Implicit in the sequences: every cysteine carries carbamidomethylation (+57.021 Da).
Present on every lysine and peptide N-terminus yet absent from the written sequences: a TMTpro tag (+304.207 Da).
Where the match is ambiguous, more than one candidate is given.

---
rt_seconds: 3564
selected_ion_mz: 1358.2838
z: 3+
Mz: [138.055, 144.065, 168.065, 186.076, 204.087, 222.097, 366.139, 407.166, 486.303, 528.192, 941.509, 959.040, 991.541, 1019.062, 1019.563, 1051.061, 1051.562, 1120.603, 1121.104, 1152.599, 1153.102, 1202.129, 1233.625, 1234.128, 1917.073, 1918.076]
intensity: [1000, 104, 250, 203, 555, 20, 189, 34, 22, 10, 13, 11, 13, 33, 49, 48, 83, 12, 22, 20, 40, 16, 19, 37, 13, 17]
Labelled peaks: no assignments
Putative peptide: no peptide assigned
Observed mass: 4071.830 Da

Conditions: In terms of species, the sample is from Homo sapiens. Conditions of this sample: material: aortic valve leaflet; extract: guanidine HCl extract, glycopeptide enriched (HILIC-Z); multiplexed groups: control valve, noncalcified and calcified regions of diseased valve, pooled reference. Protease used: trypsin. Precursors were fragmented using HCD; instrument: Orbitrap Ascend.